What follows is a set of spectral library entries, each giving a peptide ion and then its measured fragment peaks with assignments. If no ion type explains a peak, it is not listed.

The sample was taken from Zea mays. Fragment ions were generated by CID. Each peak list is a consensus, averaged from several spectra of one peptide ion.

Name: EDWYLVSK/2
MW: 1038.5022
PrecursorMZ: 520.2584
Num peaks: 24
234.14 24 y2
274.11 5 int DW-CO
277.15 9 int YL
302.11 6 int DW
322.15 10 int WY-CO
333.21 31 y3
350.14 9 int WY
376.22 5 int YLV
389.70 10 y6-NH3(2+)
413.14 22 b3-H2O
431.15 8 b3
446.29 60 y4
463.23 15 int WYL
465.17 9 int DWY
562.29 3 int WYLV
576.20 16 b4-H2O
578.25 7 int DWYL
591.34 3 y5-H2O
594.21 6 b4
609.35 100 y5
689.28 7 b5-H2O
778.41 4 y6-NH3
795.43 58 y6
910.46 25 y7
Est. probability: 99%

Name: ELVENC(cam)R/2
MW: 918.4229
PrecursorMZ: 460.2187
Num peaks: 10
225.12 8 b2-H2O
335.14 13 y2
432.16 6 y3-NH3
449.18 37 y3
560.21 15 y4-H2O
578.22 100 y4
677.30 29 y5
678.29 10 y5+i
773.34 9 y6-NH3
790.36 14 y6
Est. probability: 99%

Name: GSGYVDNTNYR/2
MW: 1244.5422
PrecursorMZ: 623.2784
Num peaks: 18
337.14 17 a4
338.17 4 y2
365.14 8 b4
436.21 11 a5
452.22 6 y3
464.20 4 b5
553.26 12 y4
614.26 9 prec-H2O(2+)
650.28 5 y5-NH3
667.30 32 y5
764.32 4 y6-H2O
765.31 11 y6-NH3
782.33 100 y6
863.39 3 y7-H2O
864.37 7 y7-NH3
881.40 78 y7
1044.46 7 y8
1101.48 9 y9
Est. probability: 99%

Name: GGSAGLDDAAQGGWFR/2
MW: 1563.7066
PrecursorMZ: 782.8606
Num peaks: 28
312.13 16 b5-H2O
322.18 16 y2
425.21 24 b6-H2O
443.22 36 b6
508.26 22 y3
558.25 23 b7
565.28 26 y4
566.29 13 y4+i
622.30 100 y5
646.80 18 y12(2+)
647.29 20 y12(2+)+i
655.26 13 b8-H2O
673.27 31 b8
682.31 18 y13(2+)
726.30 24 b9-H2O
744.30 28 b9
750.36 82 y6
773.85 25 prec-H2O(2+)
774.34 30 prec-NH3(2+)
797.33 21 b10-H2O
815.34 32 b10
821.39 87 y7
892.43 55 y8
925.39 11 b11-H2O
1007.46 45 y9
1122.48 83 y10
1235.57 20 y11
1292.58 32 y12
Est. probability: 99%

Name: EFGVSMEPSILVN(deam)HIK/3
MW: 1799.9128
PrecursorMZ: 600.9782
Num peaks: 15
219.08 13 int SM
249.12 17 a2
334.13 21 b3
348.12 19 int SME
397.25 40 y3
502.21 20 b5-H2O
511.30 43 y9(2+)
512.28 56 y4
611.34 87 y5
633.26 8 b6-H2O
724.42 97 y6
837.51 24 y7
924.54 35 y8
925.53 15 y8+i
1021.59 100 y9
Est. probability: 99%